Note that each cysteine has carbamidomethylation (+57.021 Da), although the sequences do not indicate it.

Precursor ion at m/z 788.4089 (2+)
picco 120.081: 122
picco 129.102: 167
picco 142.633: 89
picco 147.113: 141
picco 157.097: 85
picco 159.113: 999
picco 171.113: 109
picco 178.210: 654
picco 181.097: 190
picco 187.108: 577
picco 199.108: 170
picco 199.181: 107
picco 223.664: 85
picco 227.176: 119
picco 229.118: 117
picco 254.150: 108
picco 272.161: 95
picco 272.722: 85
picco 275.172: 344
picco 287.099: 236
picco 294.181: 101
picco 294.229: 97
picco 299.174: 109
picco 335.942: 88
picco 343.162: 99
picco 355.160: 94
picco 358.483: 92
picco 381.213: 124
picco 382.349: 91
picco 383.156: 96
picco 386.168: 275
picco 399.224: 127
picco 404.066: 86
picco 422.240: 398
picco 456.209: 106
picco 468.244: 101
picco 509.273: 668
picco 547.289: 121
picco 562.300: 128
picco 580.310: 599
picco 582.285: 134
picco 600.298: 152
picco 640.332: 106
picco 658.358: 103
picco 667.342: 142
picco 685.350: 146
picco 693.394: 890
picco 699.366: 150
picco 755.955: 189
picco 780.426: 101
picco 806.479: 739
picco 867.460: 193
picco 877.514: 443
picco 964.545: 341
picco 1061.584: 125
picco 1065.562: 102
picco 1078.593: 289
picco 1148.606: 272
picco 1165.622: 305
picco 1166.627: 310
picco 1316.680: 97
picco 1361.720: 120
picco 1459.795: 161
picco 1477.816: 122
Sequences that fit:
1) (ac)-NPTTKNNIAASFQK (confidence 98%)
Modified residues: acetylation on the N-terminus
Share of listed intensity explained: 20%
Precursor neutral mass: 1574.803 Da
Annotation:
* 509.273 = y4
* 580.310 = y5
* 422.240 = y3
* 275.172 = y2
* 129.102 = y1-H2O
* 147.113 = y1
* 562.300 = y5-H2O
* 120.081 = F immonium
* 456.209 = b4
* 355.160 = b3

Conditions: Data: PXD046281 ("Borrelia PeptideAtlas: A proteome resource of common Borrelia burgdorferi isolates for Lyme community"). The sample material stems from Borreliella burgdorferi. Recorded for this sample: run type: fraction series; strain: B31-5A4; extract: total proteome, high pH reversed-phase fractionation; fraction: fraction 13.